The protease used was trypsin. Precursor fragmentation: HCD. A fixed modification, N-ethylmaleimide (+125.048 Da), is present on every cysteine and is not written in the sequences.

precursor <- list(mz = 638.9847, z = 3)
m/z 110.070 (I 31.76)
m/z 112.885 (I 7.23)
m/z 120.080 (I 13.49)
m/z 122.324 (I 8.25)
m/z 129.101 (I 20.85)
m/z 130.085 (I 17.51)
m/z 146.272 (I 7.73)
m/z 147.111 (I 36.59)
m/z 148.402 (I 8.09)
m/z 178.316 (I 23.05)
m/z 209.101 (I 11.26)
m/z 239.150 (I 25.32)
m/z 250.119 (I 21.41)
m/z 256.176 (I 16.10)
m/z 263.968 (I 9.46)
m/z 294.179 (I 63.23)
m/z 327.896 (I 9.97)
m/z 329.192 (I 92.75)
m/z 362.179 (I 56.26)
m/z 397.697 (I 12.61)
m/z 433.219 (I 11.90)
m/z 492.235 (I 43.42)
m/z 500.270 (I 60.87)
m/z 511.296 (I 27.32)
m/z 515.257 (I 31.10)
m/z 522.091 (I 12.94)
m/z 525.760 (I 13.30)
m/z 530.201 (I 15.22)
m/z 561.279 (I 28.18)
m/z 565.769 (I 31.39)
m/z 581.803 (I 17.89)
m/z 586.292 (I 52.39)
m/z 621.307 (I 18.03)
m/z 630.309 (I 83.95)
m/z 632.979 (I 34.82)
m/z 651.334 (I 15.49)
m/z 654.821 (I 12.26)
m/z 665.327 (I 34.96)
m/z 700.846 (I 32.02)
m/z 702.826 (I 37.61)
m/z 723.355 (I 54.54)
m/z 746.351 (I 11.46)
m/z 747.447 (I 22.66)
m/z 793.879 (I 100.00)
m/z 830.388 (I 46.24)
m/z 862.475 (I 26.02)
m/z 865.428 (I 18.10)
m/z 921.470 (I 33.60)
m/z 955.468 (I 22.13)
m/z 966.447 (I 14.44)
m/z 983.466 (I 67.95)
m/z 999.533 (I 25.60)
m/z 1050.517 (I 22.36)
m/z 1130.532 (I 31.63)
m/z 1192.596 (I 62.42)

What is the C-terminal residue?
Arginine, symbol R.

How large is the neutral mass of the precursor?
The value is 1913.932 Da, the product of (m/z − 1.00728) and 3.

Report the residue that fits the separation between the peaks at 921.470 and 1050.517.
The residue mass of glutamate (E) is 129.043, which matches the gap of 129.047.

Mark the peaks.
y3+ +GPR (329.192) | y5+ +AD (515.257) | y6+ +A (586.292) | y7+ +H (723.355) | y7++ (362.179) | y8++ +A (397.697) | y9+ +A (865.428) | y9++ (433.219) | y14++ (702.826) | y15++ +S (746.351) | y17++ +PA (830.388) | b2+ +VR (256.176) | b5+ +PAS (511.296) | b9+ (921.470) | b10+ +E (1050.517) | b10++ (525.760) | b11++ +A (561.279) | b12+ +A (1192.596) | b13++ +H (665.327) | b14++ +A (700.846) | b16++ +AD (793.879) | b2-NH3+ (239.150) | b2-NH3++ (120.080) | prec-H2O+++ (632.979) | int AH (209.101) | immonium H (110.070)

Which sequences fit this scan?
VRPASPPTDEAAHAADGPR
Est. probability: 99%

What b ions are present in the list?
b2, b5, b9, b10, b11, b12, b13, b14 and b16.